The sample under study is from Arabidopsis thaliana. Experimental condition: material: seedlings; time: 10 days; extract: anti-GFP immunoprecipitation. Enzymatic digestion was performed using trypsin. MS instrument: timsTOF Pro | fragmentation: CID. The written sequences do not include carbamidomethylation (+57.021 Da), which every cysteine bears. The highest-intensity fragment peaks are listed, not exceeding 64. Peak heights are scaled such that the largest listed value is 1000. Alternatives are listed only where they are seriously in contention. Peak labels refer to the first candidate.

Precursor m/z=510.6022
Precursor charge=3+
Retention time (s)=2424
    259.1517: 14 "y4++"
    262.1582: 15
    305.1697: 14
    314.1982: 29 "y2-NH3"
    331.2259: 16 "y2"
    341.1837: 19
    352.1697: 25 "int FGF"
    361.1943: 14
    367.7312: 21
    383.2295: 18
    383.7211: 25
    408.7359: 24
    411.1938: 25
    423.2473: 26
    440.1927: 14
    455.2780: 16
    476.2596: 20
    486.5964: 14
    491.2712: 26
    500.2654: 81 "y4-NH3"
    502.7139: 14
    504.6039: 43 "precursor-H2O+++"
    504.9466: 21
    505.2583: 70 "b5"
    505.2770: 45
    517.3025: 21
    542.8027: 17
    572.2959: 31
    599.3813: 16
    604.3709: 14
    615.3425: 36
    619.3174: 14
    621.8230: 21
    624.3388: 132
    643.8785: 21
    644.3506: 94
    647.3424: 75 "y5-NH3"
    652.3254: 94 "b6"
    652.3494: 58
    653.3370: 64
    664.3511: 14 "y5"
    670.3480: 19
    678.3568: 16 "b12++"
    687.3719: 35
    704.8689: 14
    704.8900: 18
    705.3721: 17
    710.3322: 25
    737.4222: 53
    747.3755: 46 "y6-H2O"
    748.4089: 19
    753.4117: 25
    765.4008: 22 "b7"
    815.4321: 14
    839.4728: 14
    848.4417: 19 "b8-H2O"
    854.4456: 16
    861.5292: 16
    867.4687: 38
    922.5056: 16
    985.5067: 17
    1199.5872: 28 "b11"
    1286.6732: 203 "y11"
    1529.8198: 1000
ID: SRGFGFITFADRR, near certain, 99%
PTMs: none
Calculated monoisotopic mass: 1528.7899 Da
Intensity explained: 26%
Cleavages seen: 8 of 12
Neutral mass: 1528.785 Da
Residues the ladder does not order: S1-R2, G3-G5, A10-D11